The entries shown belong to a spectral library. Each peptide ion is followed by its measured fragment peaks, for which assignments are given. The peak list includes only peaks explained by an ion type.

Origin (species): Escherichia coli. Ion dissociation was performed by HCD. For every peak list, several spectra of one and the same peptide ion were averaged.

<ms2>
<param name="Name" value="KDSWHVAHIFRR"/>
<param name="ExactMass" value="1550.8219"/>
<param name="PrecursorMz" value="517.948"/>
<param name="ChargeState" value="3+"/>
<mz_array>712.375 654.861 512.277 175.120 110.072 611.345 703.862 449.775 511.943 226.120 646.350 703.368 400.241 227.104 782.446 244.131 364.722 112.088 120.082 157.110 478.291 526.208 159.093</mz_array>
<intensity_array>100 64 37 34 26 16 16 12 9 9 8 7 7 7 6 6 6 5 5 5 5 5 5</intensity_array>
<ion>"y11^2+" "y10^2+" "precursor-NH3^3+" "y1" "immonium H" "y9^2+" "y11-NH3^2+" "y7^2+" "precursor-H2O^3+" "b2-H2O" "y10-NH3^2+" "y11-H2O^2+" "y6^2+" "b2-NH3" "y6-NH3" "b2" "y5^2+" "immonium R-NH3" "immonium F" "y1-H2O" "y3" "DSWH internal" "immonium W"</ion>
</ms2>
Match probability: 99%

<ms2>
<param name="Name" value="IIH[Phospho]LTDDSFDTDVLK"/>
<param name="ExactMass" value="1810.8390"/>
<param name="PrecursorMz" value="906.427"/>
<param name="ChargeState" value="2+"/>
<mz_array>260.197 129.102 147.113 1255.567 575.339 199.180 130.086 359.265 1368.653 924.463 1350.642 1039.492 1154.521 242.186 690.366 474.292</mz_array>
<intensity_array>100 94 86 81 57 55 47 45 42 40 38 32 29 25 23 21</intensity_array>
<ion>"y2" "y1-H2O" "y1" "y11" "y5" "a2" "y1-NH3" "y3" "y12" "y8" "y12-H2O" "y9" "y10" "y2-H2O" "y6" "y4"</ion>
</ms2>
Match probability: 99%

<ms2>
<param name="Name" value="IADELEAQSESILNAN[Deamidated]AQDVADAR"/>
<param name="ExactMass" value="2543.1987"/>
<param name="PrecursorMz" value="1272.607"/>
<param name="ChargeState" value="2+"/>
<mz_array>246.156 845.411 531.289 1258.600 960.440 1145.517 245.076 175.119 316.113 429.197 1674.784 1031.475 300.155 358.160 1458.716 432.219 646.315 1873.875 411.187 361.184 774.374 401.203 314.170 244.092 742.362 1371.680 1587.759 329.145 870.416 1588.738 229.129 311.135 201.087 185.128</mz_array>
<intensity_array>100 67 33 25 24 23 20 19 19 17 17 16 13 13 11 10 9 9 8 8 7 7 7 7 6 6 6 4 4 4 4 4 4 4</intensity_array>
<ion>"y2" "y8" "y5" "y12" "y9" "y11" "DE internal" "y1" "ADE internal" "b4" "y16" "y10" "b3" "DEL internal" "y14" "y4" "y6" "y18" "b4-H2O" "y3" "y7" "a4" "LEA internal" "QD internal" "b7" "y13" "y15" "EAQ internal" "b8" "y15 isotope" "y2-NH3" "EAQ-H2O internal" "EA internal" "b2"</ion>
</ms2>
Match probability: 99%